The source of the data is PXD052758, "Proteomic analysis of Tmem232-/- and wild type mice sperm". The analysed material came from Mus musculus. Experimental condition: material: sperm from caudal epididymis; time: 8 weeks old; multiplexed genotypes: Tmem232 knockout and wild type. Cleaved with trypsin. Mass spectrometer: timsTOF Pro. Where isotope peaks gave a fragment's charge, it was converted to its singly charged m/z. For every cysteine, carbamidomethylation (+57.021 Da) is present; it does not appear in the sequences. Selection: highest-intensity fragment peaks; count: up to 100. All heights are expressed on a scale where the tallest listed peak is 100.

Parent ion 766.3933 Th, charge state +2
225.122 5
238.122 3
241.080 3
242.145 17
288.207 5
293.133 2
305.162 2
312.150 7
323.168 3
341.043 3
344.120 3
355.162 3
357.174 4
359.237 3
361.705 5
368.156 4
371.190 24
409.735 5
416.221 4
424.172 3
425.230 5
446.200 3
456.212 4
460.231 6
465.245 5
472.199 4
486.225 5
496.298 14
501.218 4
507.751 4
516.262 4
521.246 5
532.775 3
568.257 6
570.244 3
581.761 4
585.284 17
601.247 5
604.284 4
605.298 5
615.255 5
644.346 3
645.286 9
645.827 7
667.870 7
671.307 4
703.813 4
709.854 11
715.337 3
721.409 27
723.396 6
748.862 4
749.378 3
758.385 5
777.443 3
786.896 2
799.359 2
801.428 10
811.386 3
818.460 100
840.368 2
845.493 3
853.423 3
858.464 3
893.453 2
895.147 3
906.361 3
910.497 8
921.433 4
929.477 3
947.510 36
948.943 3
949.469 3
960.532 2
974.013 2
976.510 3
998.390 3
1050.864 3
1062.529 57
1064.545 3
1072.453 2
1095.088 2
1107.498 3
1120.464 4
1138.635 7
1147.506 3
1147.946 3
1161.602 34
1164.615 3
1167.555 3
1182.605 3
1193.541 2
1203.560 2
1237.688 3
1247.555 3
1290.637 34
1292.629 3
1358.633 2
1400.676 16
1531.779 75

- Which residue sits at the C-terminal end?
  Arginine [R].

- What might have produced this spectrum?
  LQEVDEPPQHALR
Certainty: very strong, 99%

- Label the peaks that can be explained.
  225.122  b2-17
288.207  y2
357.174  int. QEV
359.237  y3
371.190  b3
409.735  y7(2+)
460.231  int. PPQH
465.245  y8-18(2+)
472.199  int. QEVD
496.298  y4
568.257  b5-17
585.284  b5
644.346  int. PPQHAL
645.827  y11(2+)
709.854  y12(2+)
721.409  y6
801.428  y7-17
811.386  b7
818.460  y7
929.477  y8-18
947.510  y8
1062.529  y9
1161.602  y10
1290.637  y11
1400.676  y12-18
1531.779  prec